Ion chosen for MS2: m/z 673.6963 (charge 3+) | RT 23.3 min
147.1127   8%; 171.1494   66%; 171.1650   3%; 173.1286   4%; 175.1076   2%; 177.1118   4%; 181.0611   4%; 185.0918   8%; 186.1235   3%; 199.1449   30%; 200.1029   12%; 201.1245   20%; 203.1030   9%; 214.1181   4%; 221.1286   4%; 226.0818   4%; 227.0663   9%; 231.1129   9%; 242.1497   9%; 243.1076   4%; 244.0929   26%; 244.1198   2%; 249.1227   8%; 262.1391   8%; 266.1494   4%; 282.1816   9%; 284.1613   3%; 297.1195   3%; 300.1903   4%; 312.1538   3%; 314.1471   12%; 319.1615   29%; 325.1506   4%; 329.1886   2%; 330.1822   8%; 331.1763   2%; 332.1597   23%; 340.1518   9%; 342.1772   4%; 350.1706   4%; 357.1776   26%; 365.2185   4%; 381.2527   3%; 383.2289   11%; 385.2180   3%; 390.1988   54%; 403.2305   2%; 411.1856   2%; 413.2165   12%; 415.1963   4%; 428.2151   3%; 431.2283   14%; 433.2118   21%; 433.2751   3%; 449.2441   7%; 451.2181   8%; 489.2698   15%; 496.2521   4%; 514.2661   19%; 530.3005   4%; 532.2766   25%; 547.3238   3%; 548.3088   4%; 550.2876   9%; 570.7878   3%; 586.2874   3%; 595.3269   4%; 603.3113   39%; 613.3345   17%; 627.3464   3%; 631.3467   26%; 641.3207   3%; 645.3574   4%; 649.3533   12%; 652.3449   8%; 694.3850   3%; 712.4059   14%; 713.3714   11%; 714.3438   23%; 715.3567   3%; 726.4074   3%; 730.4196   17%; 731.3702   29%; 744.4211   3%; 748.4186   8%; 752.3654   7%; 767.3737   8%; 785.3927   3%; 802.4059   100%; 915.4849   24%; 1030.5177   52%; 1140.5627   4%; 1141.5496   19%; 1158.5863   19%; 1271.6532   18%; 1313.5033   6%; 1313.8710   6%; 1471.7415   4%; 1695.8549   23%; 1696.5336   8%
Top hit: VVTTFTVIQDIAQNVAGDK
Conf.: very high, 99%
Could also be: none found
Chemical formula: C89H147N23O30
Theoretical neutral mass: 2018.0684 Da
Explained intensity: 74%
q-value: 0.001
Precursor neutral mass: 2018.067 Da
Assigned peaks: y1 = 147.1127 | a2 = 171.1494 | int VT-CO = 173.1286 | int TT-CO = 175.1076 | int TT-H2O = 185.0918 | int NV-CO = 186.1235 | b2 = 199.1449 | int AQ = 200.1029 | int VT = 201.1245 | int TT = 203.1030 | int NV = 214.1181 | int TF-CO = 221.1286 | int TF-H2O = 231.1129 | int IQ = 242.1497 | int QN = 243.1076 | int QD = 244.0929 | int TF = 249.1227 | y2 = 262.1391 | b3-H2O = 282.1816 | b3 = 300.1903 | int AQN = 314.1471 | y3 = 319.1615 | int TTF-H2O = 332.1597 | int QNV = 342.1772 | int TTF = 350.1706 | y7-H2O(2+) = 357.1776 | b4-H2O = 383.2289 | y4 = 390.1988 | int AQNV = 413.2165 | int QDIA = 428.2151 | y9-H2O(2+) = 449.2441 | int TTFT = 451.2181 | y5 = 489.2698 | b5-H2O = 530.3005 | b5 = 548.3088 | y11-H2O(2+) = 570.7878 | y6-NH3 = 586.2874 | y6 = 603.3113 | b6-H2O = 631.3467 | b6 = 649.3533 | y7-H2O = 713.3714 | y7-NH3 = 714.3438 | b7-H2O = 730.4196 | y7 = 731.3702 | b7 = 748.4186 | y8-NH3 = 785.3927 | y8 = 802.4059 | y9 = 915.4849 | y10 = 1030.5177 | y11-H2O = 1140.5627 | y11-NH3 = 1141.5496 | y11 = 1158.5863 | y12 = 1271.6532

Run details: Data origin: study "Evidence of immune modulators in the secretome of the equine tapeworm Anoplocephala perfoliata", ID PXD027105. The sample: organism: Anoplocephala perfoliata; material: excretory-secretory products (culture supernatant of adult worms); medium: supplemented DMEM; time: 5 h in vitro maintenance. Peptides were generated by digestion with trypsin. The experiment used Q Exactive HF as its mass spectrometer.